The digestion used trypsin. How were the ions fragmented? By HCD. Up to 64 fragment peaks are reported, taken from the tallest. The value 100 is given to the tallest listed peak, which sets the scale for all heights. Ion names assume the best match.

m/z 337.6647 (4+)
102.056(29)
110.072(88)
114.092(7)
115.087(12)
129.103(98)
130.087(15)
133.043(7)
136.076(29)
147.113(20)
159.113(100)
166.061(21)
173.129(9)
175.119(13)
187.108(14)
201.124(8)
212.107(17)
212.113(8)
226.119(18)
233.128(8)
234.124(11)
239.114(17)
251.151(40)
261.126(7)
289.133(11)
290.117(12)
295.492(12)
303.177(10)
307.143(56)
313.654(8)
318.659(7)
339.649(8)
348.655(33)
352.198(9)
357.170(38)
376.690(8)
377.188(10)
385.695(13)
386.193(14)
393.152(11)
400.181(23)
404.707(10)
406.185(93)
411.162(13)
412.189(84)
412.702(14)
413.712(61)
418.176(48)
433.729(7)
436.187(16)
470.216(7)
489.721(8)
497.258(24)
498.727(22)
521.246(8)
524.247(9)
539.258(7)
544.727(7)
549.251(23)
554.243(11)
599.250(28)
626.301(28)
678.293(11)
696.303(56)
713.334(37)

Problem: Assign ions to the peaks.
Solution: 147.113 y1 +K, 307.143 y2 +C[+57.0215], 436.187 y3 +E, 599.250 y4 +Y, 696.303 y5 +P, 348.655 y5^2, 412.702 y6^2 +K, 470.216 y7^2 +D, 498.727 y8^2 +G, 549.251 y9^2 +T, 412.189 y10^3 +H, 251.151 b2 +IH, 352.198 b3 +T, 524.247 b5 +GD, 129.103 y1-H2O, 130.087 y1-NH3, 289.133 y2-H2O, 290.117 y2-NH3, 418.176 y3-H2O, 678.293 y5-H2O, 339.649 y5-H2O^2, 489.721 y8-H2O^2, 239.114 int(HT), 411.162 int(HTGD), 102.056 immonium E, 110.072 immonium H, 133.043 immonium C(cam), 136.076 immonium Y

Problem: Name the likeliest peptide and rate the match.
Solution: {"IHTGDKPYEC[+57.0215]K": "90%", "IHSGEKPYEC[+57.0215]K": "5%"}
Another sequence also explains some of the peaks.

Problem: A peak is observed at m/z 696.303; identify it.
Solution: The identity of the m/z 696.303 peak is y5: the last 5 residues (PYECK), charge 1+.

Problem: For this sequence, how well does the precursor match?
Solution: Theoretical m/z = 337.6645, thus error = +0.6 ppm.

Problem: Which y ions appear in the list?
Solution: y1, y2, y3, y4, y5, y6, y7, y8, y9 and y10.

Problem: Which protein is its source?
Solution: Zinc finger protein 260 (ZNF260, Q3ZCT1), residues 325 to 335 (other genes whose proteins hold it: 3).